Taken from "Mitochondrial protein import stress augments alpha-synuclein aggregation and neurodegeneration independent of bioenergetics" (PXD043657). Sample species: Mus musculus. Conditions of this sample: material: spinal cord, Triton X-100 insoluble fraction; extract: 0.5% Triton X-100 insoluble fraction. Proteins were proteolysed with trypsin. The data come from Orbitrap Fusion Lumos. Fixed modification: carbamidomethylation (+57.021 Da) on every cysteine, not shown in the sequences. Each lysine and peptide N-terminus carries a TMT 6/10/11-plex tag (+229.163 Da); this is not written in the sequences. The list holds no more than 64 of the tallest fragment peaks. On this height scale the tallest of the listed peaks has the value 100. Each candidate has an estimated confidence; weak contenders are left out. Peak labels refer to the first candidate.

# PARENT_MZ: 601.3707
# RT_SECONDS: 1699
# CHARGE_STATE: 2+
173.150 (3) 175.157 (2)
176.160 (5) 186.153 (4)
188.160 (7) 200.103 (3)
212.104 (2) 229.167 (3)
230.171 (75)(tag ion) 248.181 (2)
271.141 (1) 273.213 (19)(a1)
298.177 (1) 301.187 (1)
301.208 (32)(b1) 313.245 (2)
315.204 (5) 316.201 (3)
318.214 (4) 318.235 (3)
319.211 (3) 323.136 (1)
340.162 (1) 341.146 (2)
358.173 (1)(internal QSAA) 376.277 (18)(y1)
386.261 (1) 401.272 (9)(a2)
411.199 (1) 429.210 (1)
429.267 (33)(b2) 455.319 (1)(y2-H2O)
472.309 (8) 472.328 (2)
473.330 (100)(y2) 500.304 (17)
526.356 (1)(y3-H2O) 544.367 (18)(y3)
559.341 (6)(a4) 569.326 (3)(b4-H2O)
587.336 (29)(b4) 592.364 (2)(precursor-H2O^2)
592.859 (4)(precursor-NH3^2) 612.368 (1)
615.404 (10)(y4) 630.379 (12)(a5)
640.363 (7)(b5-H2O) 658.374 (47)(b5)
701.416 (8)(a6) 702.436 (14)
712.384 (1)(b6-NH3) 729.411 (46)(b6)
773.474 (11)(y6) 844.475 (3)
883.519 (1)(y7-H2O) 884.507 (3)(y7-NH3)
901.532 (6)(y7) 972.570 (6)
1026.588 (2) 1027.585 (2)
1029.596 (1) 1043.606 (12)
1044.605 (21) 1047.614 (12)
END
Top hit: AQSAAAPK
Confidence: tentative
Also possible: AQASAPAK, speculative